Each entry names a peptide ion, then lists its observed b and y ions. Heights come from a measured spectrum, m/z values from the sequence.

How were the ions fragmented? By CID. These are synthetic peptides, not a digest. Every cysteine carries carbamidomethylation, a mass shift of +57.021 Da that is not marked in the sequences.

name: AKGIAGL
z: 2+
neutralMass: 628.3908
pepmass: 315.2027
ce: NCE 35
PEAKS
[132.102, 40.0] y1
[189.123, 83.0] y2
[200.139, 65.0] b2
[257.161, 2.0] b3
[260.160, 86.0] y3
[370.245, 91.0] b4
[430.266, 95.0] y5
[441.282, 100.0] b5
[498.303, 73.0] b6
[558.361, 10.0] y6

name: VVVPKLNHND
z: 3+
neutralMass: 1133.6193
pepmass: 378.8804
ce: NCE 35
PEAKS
[199.144, 10.0] b2
[298.213, 1.0] b3
[370.688, 1.0] y6^2
[419.214, 10.0] y7^2
[468.749, 100.0] y8^2
[518.283, 10.0] y9^2

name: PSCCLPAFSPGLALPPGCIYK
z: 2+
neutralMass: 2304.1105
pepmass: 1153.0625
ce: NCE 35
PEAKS
[505.153, 3.0] b4
[583.291, 2.0] y4
[618.237, 11.0] b5
[640.312, 2.0] y5
[715.290, 2.0] b6
[737.365, 4.0] y6
[786.327, 4.0] b7
[834.418, 100.0] y7
[844.447, 2.0] y16^2
[900.990, 2.0] y17^2
[933.396, 16.0] b8
[947.502, 10.0] y8
[981.005, 2.0] y18^2
[1018.539, 12.0] y9
[1020.428, 20.0] b9
[1104.536, 1.0] y20^2
[1117.480, 7.0] b10
[1131.623, 5.0] y10
[1188.645, 2.0] y11
[1285.697, 28.0] y12
[1287.586, 12.0] b12
[1358.623, 7.0] b13
[1372.729, 28.0] y13
[1471.707, 53.0] b14
[1519.798, 8.0] y14
[1568.760, 2.0] b15
[1590.835, 3.0] y15
[1687.888, 38.0] y16
[1800.972, 1.0] y17

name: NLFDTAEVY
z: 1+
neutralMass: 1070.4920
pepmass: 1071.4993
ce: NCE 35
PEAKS
[375.203, 1.0] b3
[490.230, 2.0] b4
[591.277, 5.0] b5
[662.314, 8.0] b6
[697.304, 3.0] y6
[791.357, 24.0] b7
[844.372, 2.0] y7
[890.425, 100.0] b8

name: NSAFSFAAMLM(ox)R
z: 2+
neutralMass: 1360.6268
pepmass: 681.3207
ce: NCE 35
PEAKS
[202.082, 10.0] b2
[273.119, 27.0] b3
[322.154, 21.0] y2
[420.188, 19.0] b4
[435.238, 48.0] y3
[471.730, 5.0] y8^2
[507.220, 12.0] b5
[545.265, 5.0] y9^2
[566.279, 85.0] y4
[580.783, 16.0] y10^2
[624.299, 7.0] y11^2
[637.316, 86.0] y5
[654.288, 19.0] b6
[708.353, 95.0] y6
[725.325, 16.0] b7
[796.362, 20.0] b8
[855.422, 47.0] y7
[927.403, 20.0] b9
[942.454, 100.0] y8
[1040.487, 17.0] b10
[1089.522, 65.0] y9
[1160.559, 16.0] y10
[1187.522, 11.0] b11

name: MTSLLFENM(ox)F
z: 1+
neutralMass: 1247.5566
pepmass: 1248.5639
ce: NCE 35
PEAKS
[427.165, 9.0] y3
[546.296, 4.0] b5
[556.207, 9.0] y4
[693.364, 14.0] b6
[703.276, 76.0] y5
[816.360, 46.0] y6
[822.407, 28.0] b7
[929.444, 20.0] y7
[936.450, 29.0] b8
[1016.476, 31.0] y8
[1083.485, 100.0] b9
[1117.523, 3.0] y9

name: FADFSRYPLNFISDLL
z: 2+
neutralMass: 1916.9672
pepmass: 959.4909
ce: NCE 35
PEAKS
[447.245, 3.0] y4
[560.329, 4.0] y5
[568.240, 1.0] b5
[679.830, 7.0] b11^2
[707.397, 5.0] y6
[719.390, 1.0] y12^2
[724.341, 13.0] b6
[736.372, 16.0] b12^2
[779.888, 7.0] b13^2
[792.925, 4.0] y13^2
[821.440, 4.0] y7
[837.402, 56.0] b14^2
[850.438, 3.0] y14^2
[885.957, 7.0] y15^2
[887.405, 41.0] b7
[893.944, 100.0] b15^2
[984.457, 2.0] b8
[1031.577, 24.0] y9
[1097.542, 12.0] b9
[1194.641, 10.0] y10
[1211.584, 16.0] b10
[1350.742, 3.0] y11
[1358.653, 12.0] b11
[1437.774, 2.0] y12
[1471.737, 22.0] b12
[1558.769, 2.0] b13
[1673.796, 2.0] b14

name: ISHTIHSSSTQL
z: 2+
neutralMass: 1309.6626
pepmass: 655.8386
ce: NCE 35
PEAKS
[260.160, 3.0] y2
[338.182, 2.0] b3
[361.208, 2.0] y3
[439.230, 4.0] b4
[448.240, 2.0] y4
[475.738, 1.0] b9^2
[526.262, 8.0] b10^2
[535.272, 11.0] y5
[552.314, 6.0] b5
[555.781, 19.0] y10^2
[590.291, 100.0] b11^2
[599.297, 11.0] y11^2
[622.304, 6.0] y6
[689.373, 11.0] b6
[759.363, 12.0] y7
[776.405, 4.0] b7
[863.437, 5.0] b8
[872.447, 4.0] y8
[950.469, 4.0] b9
[973.495, 7.0] y9
[1051.517, 5.0] b10
[1110.554, 1.0] y10

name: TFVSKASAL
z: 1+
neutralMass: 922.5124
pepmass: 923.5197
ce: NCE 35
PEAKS
[348.192, 7.0] b3
[435.224, 8.0] b4
[489.303, 11.0] y5
[563.319, 22.0] b5
[576.335, 19.0] y6
[634.356, 60.0] b6
[675.404, 8.0] y7
[721.388, 40.0] b7
[792.425, 100.0] b8